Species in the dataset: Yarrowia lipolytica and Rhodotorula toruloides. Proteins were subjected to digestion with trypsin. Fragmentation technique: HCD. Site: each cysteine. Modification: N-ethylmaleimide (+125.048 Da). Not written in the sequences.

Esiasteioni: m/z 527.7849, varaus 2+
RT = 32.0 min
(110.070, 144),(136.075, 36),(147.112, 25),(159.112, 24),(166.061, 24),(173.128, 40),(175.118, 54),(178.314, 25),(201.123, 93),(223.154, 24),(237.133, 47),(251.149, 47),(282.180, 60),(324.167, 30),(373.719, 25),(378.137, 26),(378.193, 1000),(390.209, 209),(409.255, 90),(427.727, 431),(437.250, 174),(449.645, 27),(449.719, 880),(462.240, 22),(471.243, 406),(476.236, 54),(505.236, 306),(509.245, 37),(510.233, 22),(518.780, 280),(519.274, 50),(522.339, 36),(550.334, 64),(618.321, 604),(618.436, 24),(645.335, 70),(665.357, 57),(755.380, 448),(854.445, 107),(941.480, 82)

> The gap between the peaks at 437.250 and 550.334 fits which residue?
The peaks are 113.084 apart, matching leucine or isoleucine (L/I) with residue mass 113.084.

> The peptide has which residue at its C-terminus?
Arginine, i.e. R.

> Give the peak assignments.
ion	m/z
y1	175.118
y3	390.209
y4	505.236
y5	618.321
y6	755.380
y6^2+	378.193
y7	854.445
y7^2+	427.727
y8	941.480
y8^2+	471.243
b2	201.123
b4	437.250
b5	550.334
b6	665.357
y8-H2O^2+	462.240
b3-H2O	282.180
a2	173.128
a4	409.255
a5	522.339
precursor-H2O^2+	518.780
precursor-NH3^2+	519.274
int(HL-CO)	223.154
int(VH)	237.133
int(HL)	251.149
int(SVH)	324.167
imm H	110.070

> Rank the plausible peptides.
LSVHLDSQR (prob. 0.99)

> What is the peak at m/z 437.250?
That peak, m/z 437.250, is b4: the first 4 residues (LSVH), charge 1+.

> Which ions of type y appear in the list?
y1, y3, y4, y5, y6, y7 and y8.

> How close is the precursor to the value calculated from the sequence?
Compared with the calculated m/z (527.7856), the error amounts to -1.4 ppm.